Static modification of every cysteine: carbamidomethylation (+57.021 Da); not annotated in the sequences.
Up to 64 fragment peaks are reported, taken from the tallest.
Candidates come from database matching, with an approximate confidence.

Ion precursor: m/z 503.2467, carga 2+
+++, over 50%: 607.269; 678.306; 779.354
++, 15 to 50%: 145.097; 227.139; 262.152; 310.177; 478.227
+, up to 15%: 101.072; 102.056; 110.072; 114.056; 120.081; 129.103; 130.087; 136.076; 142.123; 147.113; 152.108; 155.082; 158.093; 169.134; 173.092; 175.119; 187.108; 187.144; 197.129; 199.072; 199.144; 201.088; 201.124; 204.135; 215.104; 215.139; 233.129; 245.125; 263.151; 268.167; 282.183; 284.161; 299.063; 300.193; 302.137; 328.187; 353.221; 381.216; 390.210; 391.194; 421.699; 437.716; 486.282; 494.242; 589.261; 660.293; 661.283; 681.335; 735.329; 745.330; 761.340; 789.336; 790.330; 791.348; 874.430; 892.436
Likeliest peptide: [Acetyl]-ALTAESESR (confidence 99%)
Modifications: acetylation on the N-terminus | Calculated mass: 1004.4775 Da | Error: +1.4 ppm | Matched intensity: 81% | Backbone bonds with an ion: 8 of 8 | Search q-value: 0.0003 | From protein: ascorbate ferrireductase (transmembrane) (CYB561D2, A0A8V1ACF4) | Order not shown by the fragments: none
Interpreted peaks:
175.119 y1
262.152 y2
391.194 y3
478.227 y4
607.269 y5
678.306 y6
779.354 y7
892.436 y8
114.056 b1
227.139 b2
328.187 b3
158.093 y1-NH3
245.125 y2-NH3
589.261 y5-H2O
660.293 y6-H2O
661.283 y6-NH3
761.340 y7-H2O
874.430 y8-H2O
437.716 y8-H2O^2
310.177 b3-H2O
381.216 b4-H2O
199.144 a2
300.193 a3
494.242 precursor-H2O^2
145.097 internal TA-CO
155.082 internal TA-H2O
173.092 internal TA
187.144 internal LT-CO
197.129 internal LT-H2O
201.088 internal AE
215.139 internal LT
302.137 internal TAE
102.056 E immonium

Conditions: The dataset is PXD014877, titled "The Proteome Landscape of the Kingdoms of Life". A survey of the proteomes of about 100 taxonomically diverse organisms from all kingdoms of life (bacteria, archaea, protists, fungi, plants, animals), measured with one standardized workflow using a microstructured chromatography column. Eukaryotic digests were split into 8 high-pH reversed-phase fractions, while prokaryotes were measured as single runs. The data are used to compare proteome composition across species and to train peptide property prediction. Proteolysis: trypsin. Precursors were fragmented using HCD; instrument: Q Exactive.